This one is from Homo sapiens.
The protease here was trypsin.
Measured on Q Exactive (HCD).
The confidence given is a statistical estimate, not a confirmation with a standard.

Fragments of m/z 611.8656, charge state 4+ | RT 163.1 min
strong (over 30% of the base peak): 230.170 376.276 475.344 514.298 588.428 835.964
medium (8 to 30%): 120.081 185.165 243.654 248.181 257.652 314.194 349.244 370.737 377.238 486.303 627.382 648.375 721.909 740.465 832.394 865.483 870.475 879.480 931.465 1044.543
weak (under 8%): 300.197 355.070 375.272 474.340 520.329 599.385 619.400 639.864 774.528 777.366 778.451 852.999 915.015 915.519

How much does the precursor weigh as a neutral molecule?
2443.433 Da = 4 × (m/z − 1.00728).

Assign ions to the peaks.
376.276 y(1) +K[TMT6plex] | 475.344 y(2) +V | 588.428 y(3) +L | 774.528 y(5) +SV | 852.999 y(13)(2+) | 377.238 b(1) +[TMT6plex]-F | 514.298 b(2) +H | 257.652 b(2)(2+) | 627.382 b(3) +I | 314.194 b(3)(2+) | 740.465 b(4) +L | 370.737 b(4)(2+) | 648.375 b(9)(2+) | 721.909 b(10)(2+) +F | 778.451 b(11)(2+) +I | 835.964 b(12)(2+) +D | 879.480 b(13)(2+) +S | 639.864 b(9)-NH3(2+) | 870.475 b(13)-H2O(2+) | 349.244 a(1) | 486.303 a(2) | 599.385 a(3) | 120.081 imm. F | 230.170 cleaved tag

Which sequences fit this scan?
1. [TMT6plex]-FHILVANRDFIDSVLVK[TMT6plex] 99%

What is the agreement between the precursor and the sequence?
-1.0 ppm, based on a calculated m/z of 611.8662.

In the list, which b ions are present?
b1, b2, b3, b4, b9, b10, b11, b12 and b13.